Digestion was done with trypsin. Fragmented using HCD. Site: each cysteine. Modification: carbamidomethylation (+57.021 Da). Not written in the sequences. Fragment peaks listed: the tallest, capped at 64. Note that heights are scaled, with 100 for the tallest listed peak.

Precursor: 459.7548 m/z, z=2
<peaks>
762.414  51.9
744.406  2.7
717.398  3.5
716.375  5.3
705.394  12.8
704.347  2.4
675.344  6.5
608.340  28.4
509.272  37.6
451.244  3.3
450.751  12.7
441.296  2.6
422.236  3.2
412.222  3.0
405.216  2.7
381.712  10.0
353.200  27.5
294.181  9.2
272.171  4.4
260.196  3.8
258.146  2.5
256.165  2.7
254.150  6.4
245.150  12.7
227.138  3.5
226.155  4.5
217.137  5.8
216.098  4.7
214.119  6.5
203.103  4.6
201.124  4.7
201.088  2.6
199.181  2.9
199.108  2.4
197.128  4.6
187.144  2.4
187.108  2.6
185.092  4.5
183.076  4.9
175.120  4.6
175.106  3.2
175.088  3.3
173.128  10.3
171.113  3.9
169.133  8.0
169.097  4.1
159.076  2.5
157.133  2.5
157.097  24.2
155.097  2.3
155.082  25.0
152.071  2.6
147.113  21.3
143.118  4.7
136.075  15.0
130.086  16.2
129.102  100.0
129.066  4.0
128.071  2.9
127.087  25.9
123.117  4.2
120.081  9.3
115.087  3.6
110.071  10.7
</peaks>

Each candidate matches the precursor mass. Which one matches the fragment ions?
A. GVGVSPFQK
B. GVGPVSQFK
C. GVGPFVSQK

B, i.e. GVGPVSQFK. How many b and y ions match? 8 for A, 11 for B and 8 for C.

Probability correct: 99%
Interpreted peaks: imm(F) (120.081); int GP-CO (127.087); a2 (129.102); y1-NH3 (130.086); y1 (147.113); int GP (155.082); b2 (157.097); int VS-H2O (169.097); int PV-CO (169.133); int VS (187.108); int PV (197.128); b3 (214.119); int SQ (216.098); int VGP (254.150); y2 (294.181); y6^2+ (353.200); y7^2+ (381.712); y3-NH3 (405.216); int PVSQ (412.222); y3 (422.236); precursor-H2O^2+ (450.751); precursor-NH3^2+ (451.244); y4 (509.272); y5 (608.340); y6 (705.394); y7-H2O (744.406); y7 (762.414)